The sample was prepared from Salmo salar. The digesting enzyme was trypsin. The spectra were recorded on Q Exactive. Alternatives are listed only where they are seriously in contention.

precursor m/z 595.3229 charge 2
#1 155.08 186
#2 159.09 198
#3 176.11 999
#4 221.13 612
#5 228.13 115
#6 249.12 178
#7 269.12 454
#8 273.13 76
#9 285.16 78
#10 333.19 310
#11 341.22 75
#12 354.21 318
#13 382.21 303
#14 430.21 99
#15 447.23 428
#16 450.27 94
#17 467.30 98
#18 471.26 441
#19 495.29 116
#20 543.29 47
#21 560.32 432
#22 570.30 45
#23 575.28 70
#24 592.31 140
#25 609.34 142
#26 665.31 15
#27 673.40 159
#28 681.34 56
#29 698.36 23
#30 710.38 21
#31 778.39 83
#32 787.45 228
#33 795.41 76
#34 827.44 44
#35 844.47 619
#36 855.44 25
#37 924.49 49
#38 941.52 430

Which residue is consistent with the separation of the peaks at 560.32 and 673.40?
The distance between the peaks is 113.08, which fits the residue mass of leucine or isoleucine (L/I), 113.08.

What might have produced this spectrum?
FTPGNILNWK
Confidence in the match: confident, 99%

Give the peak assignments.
{"y(7)": 844.47, "a(2)": 221.13, "int PGN": 269.12, "y(8)++": 471.26, "y(4)": 560.32, "y(8)": 941.52, "y(3)": 447.23, "y(2)": 333.19, "int PGNI": 382.21, "y(6)": 787.45, "immonium W": 159.09, "int PG": 155.08, "b(2)": 249.12, "y(5)": 673.40, "int PGNILN": 609.34, "int PGNIL": 495.29, "int NI": 228.13, "y(3)-NH3": 430.21, "int GNI": 285.16, "int NIL": 341.22, "y(8)-NH3": 924.49, "y(4)-NH3": 543.29, "y(7)-NH3": 827.44}

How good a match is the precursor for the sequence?
From the calculated m/z, 595.3218, an error of +1.8 ppm follows.

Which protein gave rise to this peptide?
Pentraxin family member (LOC100136583, P79905), residues 203 to 212; the same sequence is also encoded elsewhere (other genes: 2).

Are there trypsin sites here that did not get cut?
None.